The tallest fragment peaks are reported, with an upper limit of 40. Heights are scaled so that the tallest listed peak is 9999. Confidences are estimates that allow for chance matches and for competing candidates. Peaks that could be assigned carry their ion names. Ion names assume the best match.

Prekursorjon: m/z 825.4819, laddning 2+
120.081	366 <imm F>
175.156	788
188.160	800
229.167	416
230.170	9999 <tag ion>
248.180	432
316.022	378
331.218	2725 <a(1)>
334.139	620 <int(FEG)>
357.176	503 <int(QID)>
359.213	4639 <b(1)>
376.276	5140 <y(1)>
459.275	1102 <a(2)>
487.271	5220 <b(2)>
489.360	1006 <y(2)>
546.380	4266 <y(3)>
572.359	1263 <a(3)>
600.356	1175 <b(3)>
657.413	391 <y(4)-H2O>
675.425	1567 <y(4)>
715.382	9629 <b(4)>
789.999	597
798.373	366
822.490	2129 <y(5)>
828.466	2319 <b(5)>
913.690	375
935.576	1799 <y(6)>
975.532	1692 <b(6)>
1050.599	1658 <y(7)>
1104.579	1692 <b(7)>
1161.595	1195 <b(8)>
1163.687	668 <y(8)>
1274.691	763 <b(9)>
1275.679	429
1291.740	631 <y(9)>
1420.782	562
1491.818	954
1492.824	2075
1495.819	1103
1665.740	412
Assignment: [TMT6plex]-EQIDIFEGIK[TMT6plex]
Chance of being right: 99%
PTMs: a TMT 6/10/11-plex tag on the N-terminus and a TMT 6/10/11-plex tag on K10 | Precursor mass error: +3.1 ppm | Backbone bonds with an ion: 9 of 9 | Protein: Succinate--CoA ligase [GDP-forming] subunit beta, mitochondrial (SUCLG2, A0A5F9D3E7) | Species: Oryctolagus cuniculus | Precursor neutral mass: 1648.949 Da | Residues whose order the peaks leave open: none

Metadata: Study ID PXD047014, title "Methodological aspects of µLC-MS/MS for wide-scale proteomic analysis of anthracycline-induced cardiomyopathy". Organism: Oryctolagus cuniculus. Experimental condition: strain: New Zealand White; material: left ventricular myocardium; tmt channels: daunorubicin-treated and saline control, 3 animals each. The digesting enzyme was trypsin. MS instrument: Q Exactive | fragmentation: HCD.